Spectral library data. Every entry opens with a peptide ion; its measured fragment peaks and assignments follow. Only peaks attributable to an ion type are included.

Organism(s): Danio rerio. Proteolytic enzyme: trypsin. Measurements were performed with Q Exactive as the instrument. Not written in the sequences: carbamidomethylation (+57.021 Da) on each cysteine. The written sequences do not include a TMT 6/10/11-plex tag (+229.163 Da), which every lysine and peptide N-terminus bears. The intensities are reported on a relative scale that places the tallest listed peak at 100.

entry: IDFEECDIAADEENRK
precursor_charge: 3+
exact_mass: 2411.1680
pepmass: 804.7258
Mz: [102.056, 120.081, 133.044, 230.170, 276.065, 315.260, 323.714, 343.254, 376.276, 388.236, 392.147, 452.756, 458.282, 577.356, 605.350, 629.393, 637.850, 646.421, 706.398, 734.392, 775.465, 863.434, 904.506, 977.957, 1002.507, 1073.546, 1090.568, 1138.495, 1144.580, 1161.608, 1251.574, 1274.680, 1508.678, 1678.786]
relInt: [8, 8, 3, 100, 3, 17, 3, 11, 24, 9, 4, 20, 40, 2, 16, 2, 19, 3, 6, 27, 3, 16, 7, 6, 3, 3, 9, 36, 8, 14, 3, 6, 3, 3]
annotation: ["E immonium", "F immonium", "C(cam) immonium", "cleaved tag", "int. CD", "a1", "y3 2+", "b1", "y1", "y4 2+", "int. DFE", "y5 2+", "b2", "a3", "b3", "y3-NH3", "y9 2+", "y3", "a4", "b4", "y4", "b5", "y5", "y14 2+", "y6-NH3", "y7-NH3", "y7", "b7", "y8-NH3", "y8", "b8", "y9", "b11", "y12"]
Certainty: 0.99